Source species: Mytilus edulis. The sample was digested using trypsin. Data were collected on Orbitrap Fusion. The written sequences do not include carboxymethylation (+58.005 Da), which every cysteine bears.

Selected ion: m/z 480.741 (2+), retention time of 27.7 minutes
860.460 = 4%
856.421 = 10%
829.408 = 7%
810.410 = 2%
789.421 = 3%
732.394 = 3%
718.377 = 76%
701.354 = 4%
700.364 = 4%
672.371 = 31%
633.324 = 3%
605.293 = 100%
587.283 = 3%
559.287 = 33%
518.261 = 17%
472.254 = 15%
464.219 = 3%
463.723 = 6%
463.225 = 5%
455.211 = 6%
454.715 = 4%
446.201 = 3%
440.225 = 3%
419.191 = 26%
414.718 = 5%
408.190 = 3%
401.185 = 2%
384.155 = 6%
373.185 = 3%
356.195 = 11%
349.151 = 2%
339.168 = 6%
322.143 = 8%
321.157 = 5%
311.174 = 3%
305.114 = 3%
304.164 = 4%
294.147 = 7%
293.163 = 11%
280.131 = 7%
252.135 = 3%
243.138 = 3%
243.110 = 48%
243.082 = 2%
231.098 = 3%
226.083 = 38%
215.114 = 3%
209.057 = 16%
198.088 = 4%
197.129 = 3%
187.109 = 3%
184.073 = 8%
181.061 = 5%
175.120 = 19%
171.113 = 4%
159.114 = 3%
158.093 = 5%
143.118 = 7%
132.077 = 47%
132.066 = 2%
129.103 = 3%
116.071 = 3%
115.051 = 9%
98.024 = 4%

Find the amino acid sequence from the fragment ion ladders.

The precursor m/z of 480.741 at charge 2+ translates to a neutral mass of 959.467 Da.

y ladder, starting at 19.018 for water plus a proton, read from the C-terminus:
y1 175.120: +156.102 = R
y2 304.164: +129.044 = E
y3 419.191: +115.027 = maybe D
y4 518.261: +99.070 = V
y5 605.293: +87.032 = S
y6 718.377: +113.084 = L/I
The gap from the last y ion to the whole peptide (MH+) is 242.10, which corresponds to possibly N + Q

b ions: N-terminus first, starting mass one proton (1.007):
b2 243.110: +242.103 = possibly N + Q
b3 356.195: +113.085 = L/I

Together the steps give [gap 242.103]LSV[gap 115.027]ER, with each open stretch written as its mass. Leu and Ile weigh the same, so both are written L.

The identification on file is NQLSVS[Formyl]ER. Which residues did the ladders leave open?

242.103 Da is NQ, whose residues add up to 242.102.
115.027 Da is S[Formyl], whose residues add up to 115.027.
Whole peptide: calculated 959.467 Da, measured 959.467.

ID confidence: good
Peak annotations:
m/z 158.093: y1-NH3
m/z 159.114: SV-CO internal
m/z 175.120: y1
m/z 187.109: SV internal
m/z 215.114: a2
m/z 226.083: b2-NH3
m/z 243.110: b2
m/z 294.147: y5-H2O++
m/z 304.164: y2
m/z 339.168: b3-NH3
m/z 356.195: b3
m/z 401.185: y3-H2O
m/z 414.718: y7-H2O++
m/z 419.191: y3
m/z 518.261: y4
m/z 587.283: y5-H2O
m/z 605.293: y5
m/z 700.364: y6-H2O
m/z 701.354: y6-NH3
m/z 718.377: y6
m/z 829.408: y7-NH3